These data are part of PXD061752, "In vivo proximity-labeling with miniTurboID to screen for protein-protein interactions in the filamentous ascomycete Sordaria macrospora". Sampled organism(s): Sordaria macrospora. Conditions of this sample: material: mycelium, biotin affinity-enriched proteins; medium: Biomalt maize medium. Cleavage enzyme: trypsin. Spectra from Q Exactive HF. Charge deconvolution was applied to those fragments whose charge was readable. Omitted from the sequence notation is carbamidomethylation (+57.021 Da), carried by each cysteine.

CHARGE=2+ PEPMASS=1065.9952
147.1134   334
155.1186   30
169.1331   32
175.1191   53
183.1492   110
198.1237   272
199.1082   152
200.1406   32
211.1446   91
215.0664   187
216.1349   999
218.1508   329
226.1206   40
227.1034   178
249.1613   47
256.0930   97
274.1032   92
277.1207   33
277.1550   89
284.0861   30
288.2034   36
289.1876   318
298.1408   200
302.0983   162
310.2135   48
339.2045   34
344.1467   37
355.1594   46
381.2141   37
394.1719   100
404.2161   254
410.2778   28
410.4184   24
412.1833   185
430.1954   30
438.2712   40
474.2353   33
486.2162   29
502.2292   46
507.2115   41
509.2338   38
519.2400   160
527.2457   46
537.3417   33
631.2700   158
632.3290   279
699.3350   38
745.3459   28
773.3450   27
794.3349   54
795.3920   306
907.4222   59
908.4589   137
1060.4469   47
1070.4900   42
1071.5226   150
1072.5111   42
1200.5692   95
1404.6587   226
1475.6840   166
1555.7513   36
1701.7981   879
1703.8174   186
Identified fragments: y1 (147.1134), y2 (218.1508), y3 (289.1876), y4 (404.2161), y5 (519.2400), y6 (632.3290), y7 (795.3920), y8 (908.4589), y9 (1071.5226), y10 (1200.5692), y12 (1404.6587), y13 (1475.6840), y15 (1701.7981), b2 (215.0664), b3 (302.0983), b4 (430.1954), b5 (527.2457), b10 (1060.4469), y2-H2O (200.1406), b3-H2O (284.0861), b4-H2O (412.1833), b5-H2O (509.2338), a3 (274.1032), int(SK-H2O) (198.1237), int(PE-CO) (199.1082), int(SK) (216.1349), int(PE) (227.1034), int(YL-CO) (249.1613), int(FE) (277.1207), int(YL) (277.1550), int(PEA) (298.1408), int(LDD) (344.1467), int(PEAG) (355.1594), int(PEAGF) (502.2292), int(YLDD) (507.2115), int(PEAGFE) (631.2700)
Proposed peptide: [Formyl]-DASKPEAGFEYLYLDDAAK, 0.85; or another sequence or form, 0.15
Modified residues: formylation on the N-terminus
Elemental formula: C96H139N21O34
Calculated monoisotopic mass: 2129.9793 Da
Explained intensity: 83%
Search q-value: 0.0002
Protein match: Biotin carboxylase (SMACR_09567, A0A8S8ZG96)
Taxon: Sordaria macrospora
Precursor neutral mass: 2129.976 Da
Stretches of unproven order: D1-A2, G8-F9